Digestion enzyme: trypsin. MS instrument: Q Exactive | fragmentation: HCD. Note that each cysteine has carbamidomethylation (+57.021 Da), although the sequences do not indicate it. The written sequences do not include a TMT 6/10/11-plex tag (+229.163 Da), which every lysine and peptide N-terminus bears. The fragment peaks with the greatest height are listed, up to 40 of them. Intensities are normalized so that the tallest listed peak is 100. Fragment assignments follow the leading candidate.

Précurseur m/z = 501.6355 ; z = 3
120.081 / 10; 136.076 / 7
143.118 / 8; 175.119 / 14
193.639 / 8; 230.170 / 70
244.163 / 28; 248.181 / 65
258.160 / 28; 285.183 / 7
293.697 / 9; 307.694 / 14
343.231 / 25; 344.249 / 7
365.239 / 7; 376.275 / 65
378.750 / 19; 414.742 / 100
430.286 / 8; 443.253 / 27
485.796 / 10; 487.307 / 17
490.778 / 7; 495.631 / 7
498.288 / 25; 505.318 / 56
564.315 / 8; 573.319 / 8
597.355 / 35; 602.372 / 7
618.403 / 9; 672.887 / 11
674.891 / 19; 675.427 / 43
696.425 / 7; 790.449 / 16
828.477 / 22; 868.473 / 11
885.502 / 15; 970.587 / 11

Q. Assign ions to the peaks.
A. 193.639 b1(2+) | 230.170 intact tag | 258.160 b2(2+) | 307.694 b3(2+) | 376.275 y1 | 414.742 b5(2+) | 443.253 b6(2+) | 485.796 y7-18(2+) | 487.307 y2-18 | 495.631 precursor-18(3+) | 498.288 b2-17 | 505.318 y2 | 564.315 b8(2+) | 597.355 b3-17 | 618.403 y3 | 675.427 y4 | 696.425 b4-17 | 790.449 y5 | 828.477 b5 | 868.473 b6-17 | 885.502 b6

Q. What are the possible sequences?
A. REVVDGLEK
Match confidence: 99%